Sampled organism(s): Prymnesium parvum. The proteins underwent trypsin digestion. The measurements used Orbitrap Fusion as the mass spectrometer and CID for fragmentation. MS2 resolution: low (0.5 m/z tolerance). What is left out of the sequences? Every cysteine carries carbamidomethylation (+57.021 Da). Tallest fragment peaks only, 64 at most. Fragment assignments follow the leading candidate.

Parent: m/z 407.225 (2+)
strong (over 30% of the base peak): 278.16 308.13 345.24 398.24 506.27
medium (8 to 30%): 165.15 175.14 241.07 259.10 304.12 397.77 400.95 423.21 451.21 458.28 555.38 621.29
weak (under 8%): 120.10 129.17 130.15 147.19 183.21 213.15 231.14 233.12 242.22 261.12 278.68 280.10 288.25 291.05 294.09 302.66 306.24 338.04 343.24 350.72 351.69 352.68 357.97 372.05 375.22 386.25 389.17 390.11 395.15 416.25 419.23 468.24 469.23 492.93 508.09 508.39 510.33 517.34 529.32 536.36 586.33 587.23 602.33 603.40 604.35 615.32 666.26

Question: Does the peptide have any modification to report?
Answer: The answer is no.

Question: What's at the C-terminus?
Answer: It is arginine (R).

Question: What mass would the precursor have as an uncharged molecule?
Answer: Take the m/z, subtract 1.00728, multiply what remains by 2, and you get 812.435 Da.

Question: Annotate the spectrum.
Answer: 175.14 y1 | 288.25 y2 | 345.24 y3 | 458.28 y4 | 555.38 y5 | 278.16 y5^2 | 259.10 b2 | 241.07 b2-18 | 451.21 b4-18 | 621.29 b6-18 | 231.14 a2 | 398.24 precursor-18^2

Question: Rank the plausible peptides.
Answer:
1) EEPLGLR [very strong]

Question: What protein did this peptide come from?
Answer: Acetyl-CoA carboxylase (AB1Y20_014521, A0AB34IBJ9), residues 697 to 703.